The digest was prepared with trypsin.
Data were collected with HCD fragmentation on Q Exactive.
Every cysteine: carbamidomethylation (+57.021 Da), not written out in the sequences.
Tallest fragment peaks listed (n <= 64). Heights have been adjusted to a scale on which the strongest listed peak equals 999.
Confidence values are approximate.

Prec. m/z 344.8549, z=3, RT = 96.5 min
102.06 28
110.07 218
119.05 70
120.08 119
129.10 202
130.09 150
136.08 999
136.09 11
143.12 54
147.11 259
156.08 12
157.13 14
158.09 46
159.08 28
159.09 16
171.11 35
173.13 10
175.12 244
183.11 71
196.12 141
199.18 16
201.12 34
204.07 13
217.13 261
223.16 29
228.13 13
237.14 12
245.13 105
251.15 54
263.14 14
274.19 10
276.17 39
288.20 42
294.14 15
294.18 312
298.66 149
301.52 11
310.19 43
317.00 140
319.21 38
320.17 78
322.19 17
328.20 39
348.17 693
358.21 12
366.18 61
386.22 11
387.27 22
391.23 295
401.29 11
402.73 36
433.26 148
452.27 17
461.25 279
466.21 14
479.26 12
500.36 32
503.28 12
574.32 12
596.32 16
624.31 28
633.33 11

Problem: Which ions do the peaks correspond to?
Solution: [(147.11, "y1+ +K"), (294.18, "y2+ +F"), (391.23, "y3+ +P"), (196.12, "y3++"), (402.73, "y6++ +HLY"), (366.18, "b3+ +EVH"), (479.26, "b4+ +L"), (129.10, "y1-H2O+"), (130.09, "y1-NH3+"), (276.17, "y2-H2O+"), (348.17, "b3-H2O+"), (461.25, "b4-H2O+"), (624.31, "b5-H2O+"), (102.06, "a1+"), (201.12, "a2+"), (217.13, "internal PF-CO"), (223.16, "internal HL-CO"), (237.14, "internal VH"), (245.13, "internal PF"), (251.15, "internal HL"), (110.07, "immonium H"), (120.08, "immonium F"), (136.08, "immonium Y")]

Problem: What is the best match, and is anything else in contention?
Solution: EVHLYPFK - almost certain

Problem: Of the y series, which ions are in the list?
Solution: y1, y2, y3 and y6.

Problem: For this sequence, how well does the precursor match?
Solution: The theoretical value, m/z 344.8553, yields a relative error of -1.1 ppm.